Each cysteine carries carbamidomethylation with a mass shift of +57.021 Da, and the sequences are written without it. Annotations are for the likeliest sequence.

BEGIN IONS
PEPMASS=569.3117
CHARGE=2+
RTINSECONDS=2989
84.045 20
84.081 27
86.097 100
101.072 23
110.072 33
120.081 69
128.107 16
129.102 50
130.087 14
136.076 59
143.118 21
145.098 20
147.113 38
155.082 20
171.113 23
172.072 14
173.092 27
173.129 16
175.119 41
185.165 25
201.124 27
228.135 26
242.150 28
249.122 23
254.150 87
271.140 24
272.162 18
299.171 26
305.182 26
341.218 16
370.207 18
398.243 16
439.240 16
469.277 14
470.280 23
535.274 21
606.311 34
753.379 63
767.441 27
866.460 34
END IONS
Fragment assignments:
147.11 → y1+ +K
305.18 → y3+ +TG
535.27 → y5+ +TE
606.31 → y6+ +A
753.38 → y7+ +F
866.46 → y8+ +L
173.09 → b2+ +AT
272.16 → b3+ +V
129.10 → y1-H2O+
130.09 → y1-NH3+
155.08 → b2-H2O+
254.15 → b3-H2O+
145.10 → a2+
173.13 → int(TV-CO)
201.12 → int(TV)
84.05 → immonium E-H2O
84.08 → immonium K-NH3
86.10 → immonium L/I
120.08 → immonium F
Interpretation: ATVLFATETGK
Confidence in the match: 99%
Chemical formula: C51H84N12O17 | Calculated mass: 1136.6077 Da | Precursor error: +1.0 ppm | Bonds covered: 7 of 10 | Protein: Nitric oxide synthase, inducible (Nos2, P29477) | Species: Mus musculus | Precursor neutral mass: 1136.609 Da | Residues the ladder does not order: A1-T2, T7-E8, T9-G10

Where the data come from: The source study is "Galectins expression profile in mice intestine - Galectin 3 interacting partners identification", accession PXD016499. The biological material was derived from Mus musculus. Conditions of this sample: strain: C57BL/6; material: jejunum enterocytes. Cleavage enzyme: trypsin. MS/MS fragmentation: HCD.